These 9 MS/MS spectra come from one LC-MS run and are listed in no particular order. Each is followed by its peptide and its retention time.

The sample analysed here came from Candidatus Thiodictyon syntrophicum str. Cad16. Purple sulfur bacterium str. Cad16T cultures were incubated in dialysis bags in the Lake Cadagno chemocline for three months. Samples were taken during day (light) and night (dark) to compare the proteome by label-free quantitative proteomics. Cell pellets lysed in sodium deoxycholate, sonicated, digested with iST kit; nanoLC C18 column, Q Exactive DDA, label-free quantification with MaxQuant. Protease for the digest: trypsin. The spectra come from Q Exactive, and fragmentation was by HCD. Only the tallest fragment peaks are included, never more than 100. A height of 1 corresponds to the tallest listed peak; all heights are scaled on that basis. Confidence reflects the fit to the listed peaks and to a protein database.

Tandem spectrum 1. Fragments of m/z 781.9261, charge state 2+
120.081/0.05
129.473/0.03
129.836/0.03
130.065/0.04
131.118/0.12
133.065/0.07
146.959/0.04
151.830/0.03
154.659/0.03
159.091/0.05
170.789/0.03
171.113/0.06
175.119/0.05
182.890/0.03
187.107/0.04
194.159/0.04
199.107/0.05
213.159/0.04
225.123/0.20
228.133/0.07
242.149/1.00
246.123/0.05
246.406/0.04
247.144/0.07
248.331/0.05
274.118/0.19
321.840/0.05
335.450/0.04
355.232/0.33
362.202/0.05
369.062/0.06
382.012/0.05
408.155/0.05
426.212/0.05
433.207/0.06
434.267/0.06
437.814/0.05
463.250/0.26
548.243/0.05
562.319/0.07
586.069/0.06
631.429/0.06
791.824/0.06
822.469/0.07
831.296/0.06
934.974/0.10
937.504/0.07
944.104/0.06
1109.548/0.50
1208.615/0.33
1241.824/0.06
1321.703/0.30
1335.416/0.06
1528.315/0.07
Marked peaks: 362.20 is y3 +NTK; 463.25 is y4 +T; 562.32 is y5 +V; 822.47 is y7 +LF; 937.50 is y8 +D; 1109.55 is y10 +GD; 1208.62 is y11 +V; 1321.70 is y12 +I; 242.15 is b2 +IQ; 355.23 is b3 +I; 225.12 is b2-NH3; 213.16 is internal IV; 247.14 is internal FV; 120.08 is imm(F)
Peptide call: IQIVGDDLFVTNTK
Probability: 0.99
RT: 75.8 min

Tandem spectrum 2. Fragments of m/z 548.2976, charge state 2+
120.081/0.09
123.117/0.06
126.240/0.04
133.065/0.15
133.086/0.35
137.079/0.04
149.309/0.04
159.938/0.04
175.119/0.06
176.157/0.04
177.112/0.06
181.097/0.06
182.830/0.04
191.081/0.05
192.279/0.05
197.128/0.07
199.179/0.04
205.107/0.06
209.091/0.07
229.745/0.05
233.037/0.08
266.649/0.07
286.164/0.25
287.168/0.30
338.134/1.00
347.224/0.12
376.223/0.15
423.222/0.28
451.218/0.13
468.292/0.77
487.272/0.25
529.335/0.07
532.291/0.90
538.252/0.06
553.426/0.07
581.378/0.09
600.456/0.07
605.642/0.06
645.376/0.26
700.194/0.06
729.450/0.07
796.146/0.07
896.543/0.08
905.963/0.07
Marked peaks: 175.12 is y1 +R; 532.29 is y4 +PM[Oxidation]L; 266.65 is y4 2+; 645.38 is y5 +I; 209.09 is b2 +[Gln->pyro-Glu]-QP; 338.13 is b3 +E; 451.22 is b4 +L; 468.29 is y4-CH4SO; 581.38 is y5-CH4SO; 191.08 is b2-H2O; 181.10 is a2; 423.22 is a4
Peptide call: [Gln->pyro-Glu]-QPELIPM[Oxidation]LR
Probability: 0.99
RT: 87.4 min

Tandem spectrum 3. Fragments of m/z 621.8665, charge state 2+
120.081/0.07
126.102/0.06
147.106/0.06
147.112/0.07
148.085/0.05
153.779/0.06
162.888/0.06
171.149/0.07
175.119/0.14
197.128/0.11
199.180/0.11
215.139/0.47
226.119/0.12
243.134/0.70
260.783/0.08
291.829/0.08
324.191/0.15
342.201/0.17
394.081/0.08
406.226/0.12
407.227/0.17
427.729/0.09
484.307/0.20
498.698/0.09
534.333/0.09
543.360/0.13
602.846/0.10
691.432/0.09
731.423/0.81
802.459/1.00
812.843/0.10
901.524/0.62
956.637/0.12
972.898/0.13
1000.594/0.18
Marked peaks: 175.12 is y1 +R; 543.36 is y5; 731.42 is y7 +GM; 802.46 is y8 +A; 901.52 is y9 +V; 1000.59 is y10 +V; 243.13 is b2 +EL; 342.20 is b3 +V; 324.19 is b3-H2O; 215.14 is a2
Peptide call: ELVVAGMLIAAR
Probability: 0.99
RT: 81.0 min

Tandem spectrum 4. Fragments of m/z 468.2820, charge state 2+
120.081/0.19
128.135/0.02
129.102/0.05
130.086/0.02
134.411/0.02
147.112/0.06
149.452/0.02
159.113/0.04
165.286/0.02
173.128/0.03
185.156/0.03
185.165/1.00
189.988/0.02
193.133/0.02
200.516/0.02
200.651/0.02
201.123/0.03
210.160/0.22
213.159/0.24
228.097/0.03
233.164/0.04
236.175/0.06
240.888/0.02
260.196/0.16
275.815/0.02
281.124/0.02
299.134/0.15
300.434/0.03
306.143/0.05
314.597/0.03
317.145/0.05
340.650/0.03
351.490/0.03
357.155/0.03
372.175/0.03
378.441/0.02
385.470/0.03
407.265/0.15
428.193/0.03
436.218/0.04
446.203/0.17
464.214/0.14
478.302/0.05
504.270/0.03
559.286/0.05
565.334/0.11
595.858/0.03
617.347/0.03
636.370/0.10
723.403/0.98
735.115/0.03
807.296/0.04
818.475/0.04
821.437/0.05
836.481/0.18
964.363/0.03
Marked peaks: 147.11 is y1 +K; 260.20 is y2 +I; 407.27 is y3 +F; 478.30 is y4 +A; 565.33 is y5 +S; 636.37 is y6 +A; 723.40 is y7 +S; 836.48 is y8 +L; 213.16 is b2 +VL; 129.10 is y1-H2O; 130.09 is y1-NH3; 818.48 is y8-H2O; 185.17 is a2; 173.13 is internal LS-CO; 201.12 is internal LS; 306.14 is internal SAF; 317.15 is internal SASA; 120.08 is imm(F)
Peptide call: VLSASAFIK
Probability: 0.99
RT: 51.9 min

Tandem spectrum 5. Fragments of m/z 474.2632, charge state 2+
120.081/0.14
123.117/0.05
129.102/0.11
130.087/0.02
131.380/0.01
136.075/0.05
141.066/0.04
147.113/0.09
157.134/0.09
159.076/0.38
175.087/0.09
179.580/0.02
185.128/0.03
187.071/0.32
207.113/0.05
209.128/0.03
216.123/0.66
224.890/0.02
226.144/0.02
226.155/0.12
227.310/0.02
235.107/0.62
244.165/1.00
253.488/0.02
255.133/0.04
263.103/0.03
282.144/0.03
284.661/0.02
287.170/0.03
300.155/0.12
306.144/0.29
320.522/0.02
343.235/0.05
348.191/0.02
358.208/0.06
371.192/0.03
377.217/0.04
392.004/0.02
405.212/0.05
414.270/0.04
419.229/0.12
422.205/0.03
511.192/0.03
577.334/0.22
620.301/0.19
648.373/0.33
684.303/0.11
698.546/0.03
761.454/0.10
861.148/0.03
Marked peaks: 147.11 is y1 +K; 244.17 is y2 +P; 343.24 is y3 +V; 414.27 is y4 +A; 577.33 is y5 +Y; 648.37 is y6 +A; 761.45 is y7 +L; 187.07 is b2 +DA; 300.16 is b3 +L; 371.19 is b4 +A; 129.10 is y1-H2O; 130.09 is y1-NH3; 226.16 is y2-H2O; 282.14 is b3-H2O; 159.08 is a2; 157.13 is internal AL-CO; 185.13 is internal AL; 207.11 is internal AY-CO; 235.11 is internal AY; 306.14 is internal AYA; 348.19 is internal LAY; 405.21 is internal AYAV; 419.23 is internal ALAY; 136.08 is imm(Y)
Peptide call: DALAYAVPK
Probability: 0.99
RT: 47.5 min

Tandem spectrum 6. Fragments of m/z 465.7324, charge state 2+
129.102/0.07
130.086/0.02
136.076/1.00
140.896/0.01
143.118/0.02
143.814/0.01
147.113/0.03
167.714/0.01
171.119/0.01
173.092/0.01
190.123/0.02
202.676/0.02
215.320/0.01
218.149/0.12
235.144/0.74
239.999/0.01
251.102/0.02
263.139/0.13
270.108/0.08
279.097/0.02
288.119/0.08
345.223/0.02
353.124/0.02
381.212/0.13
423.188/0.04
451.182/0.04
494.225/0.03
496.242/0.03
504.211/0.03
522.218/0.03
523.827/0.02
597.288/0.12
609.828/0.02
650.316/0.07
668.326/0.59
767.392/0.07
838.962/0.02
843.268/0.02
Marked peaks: 147.11 is y1 +K; 218.15 is y2 +A; 381.21 is y3 +Y; 496.24 is y4 +D; 597.29 is y5 +T; 668.33 is y6 +A; 767.39 is y7 +V; 263.14 is b2 +YV; 129.10 is y1-H2O; 130.09 is y1-NH3; 650.32 is y6-H2O; 235.14 is a2; 173.09 is internal AT; 251.10 is internal DY-CO; 270.11 is internal ATD-H2O; 279.10 is internal DY; 288.12 is internal ATD; 451.18 is internal ATDY; 136.08 is imm(Y)
Peptide call: YVATDYAK
Probability: 0.99
RT: 20.8 min

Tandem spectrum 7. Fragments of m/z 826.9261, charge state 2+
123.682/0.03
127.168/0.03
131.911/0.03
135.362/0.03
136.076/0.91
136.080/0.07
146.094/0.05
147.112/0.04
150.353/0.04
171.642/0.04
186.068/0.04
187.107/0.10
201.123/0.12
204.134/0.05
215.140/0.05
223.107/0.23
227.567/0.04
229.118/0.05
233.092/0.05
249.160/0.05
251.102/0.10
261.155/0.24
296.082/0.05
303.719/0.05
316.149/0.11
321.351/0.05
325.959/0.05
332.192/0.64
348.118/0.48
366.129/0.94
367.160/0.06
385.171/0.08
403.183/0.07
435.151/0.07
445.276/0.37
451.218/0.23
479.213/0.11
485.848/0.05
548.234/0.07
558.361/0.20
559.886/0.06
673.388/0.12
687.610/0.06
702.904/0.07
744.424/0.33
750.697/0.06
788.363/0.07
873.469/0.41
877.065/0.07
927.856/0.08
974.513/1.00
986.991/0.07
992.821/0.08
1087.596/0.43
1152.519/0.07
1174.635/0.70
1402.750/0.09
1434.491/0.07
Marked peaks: 147.11 is y1 +K; 204.13 is y2 +G; 261.16 is y3 +G; 332.19 is y4 +A; 445.28 is y5 +I; 558.36 is y6 +L; 673.39 is y7 +D; 744.42 is y8 +A; 873.47 is y9 +E; 974.51 is y10 +T; 1087.60 is y11 +L; 1174.64 is y12 +S; 1402.75 is y14 +DL; 251.10 is b2 +YS; 366.13 is b3 +D; 479.21 is b4 +L; 187.11 is y2-NH3; 233.09 is b2-H2O; 348.12 is b3-H2O; 548.23 is b5-H2O; 223.11 is a2; 451.22 is a4; 201.12 is internal LS; 215.14 is internal LT; 229.12 is internal DL; 316.15 is internal SDL; 403.18 is internal SDLS; 136.08 is imm(Y)
Peptide call: YSDLSLTEADLIAGGK
Probability: 0.99
RT: 74.9 min

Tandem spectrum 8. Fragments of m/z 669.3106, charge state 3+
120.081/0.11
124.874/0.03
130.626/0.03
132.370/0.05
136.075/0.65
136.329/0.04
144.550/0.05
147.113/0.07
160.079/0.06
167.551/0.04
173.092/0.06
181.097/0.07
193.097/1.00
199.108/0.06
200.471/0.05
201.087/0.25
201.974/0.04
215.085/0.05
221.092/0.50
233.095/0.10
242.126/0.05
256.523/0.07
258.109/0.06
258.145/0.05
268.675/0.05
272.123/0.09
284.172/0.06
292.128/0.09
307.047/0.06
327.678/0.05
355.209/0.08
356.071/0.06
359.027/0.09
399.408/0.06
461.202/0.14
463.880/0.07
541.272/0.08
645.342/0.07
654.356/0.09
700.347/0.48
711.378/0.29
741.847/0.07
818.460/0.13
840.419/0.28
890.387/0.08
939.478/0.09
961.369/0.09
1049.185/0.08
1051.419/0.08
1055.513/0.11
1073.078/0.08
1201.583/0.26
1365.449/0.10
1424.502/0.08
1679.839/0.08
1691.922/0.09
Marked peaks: 147.11 is y1 +K; 284.17 is y2 +H; 355.21 is y3 +A; 541.27 is y5 +DA; 654.36 is y6 +I; 327.68 is y6 2+; 711.38 is y7 +G; 840.42 is y8 +E; 1201.58 is y11 +FDV; 700.35 is y13 2+ +PT; 221.09 is b2 +GY; 292.13 is b3 +A; 193.10 is a2; 173.09 is internal AE-CO; 181.10 is internal PT-H2O; 199.11 is internal PT; 201.09 is internal AE; 258.11 is internal DAA; 272.12 is internal AEA; 461.20 is internal DPTF; 120.08 is imm(F); 136.08 is imm(Y)
Peptide call: GYAEADPTFDVEGIDAAHK
Probability: 0.99
RT: 58.2 min

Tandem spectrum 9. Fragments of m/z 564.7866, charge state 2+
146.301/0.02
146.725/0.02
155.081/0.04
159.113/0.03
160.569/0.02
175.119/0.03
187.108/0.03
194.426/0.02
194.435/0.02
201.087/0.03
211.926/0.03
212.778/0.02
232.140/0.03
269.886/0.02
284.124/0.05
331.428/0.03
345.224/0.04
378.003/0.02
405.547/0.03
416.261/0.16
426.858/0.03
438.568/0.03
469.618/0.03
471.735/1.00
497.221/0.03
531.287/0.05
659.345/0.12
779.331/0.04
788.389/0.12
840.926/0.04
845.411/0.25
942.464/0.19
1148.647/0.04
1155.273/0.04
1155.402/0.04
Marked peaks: 175.12 is y1 +R; 232.14 is y2 +G; 345.22 is y3 +L; 416.26 is y4 +A; 531.29 is y5 +D; 659.35 is y6 +Q; 788.39 is y7 +E; 845.41 is y8 +G; 942.46 is y9 +P; 471.74 is y9 2+; 187.11 is b2 +VS; 159.11 is a2; 155.08 is internal PG; 284.12 is internal PGE
Peptide call: VSPGEQDALGR
Probability: 0.99
RT: 24.3 min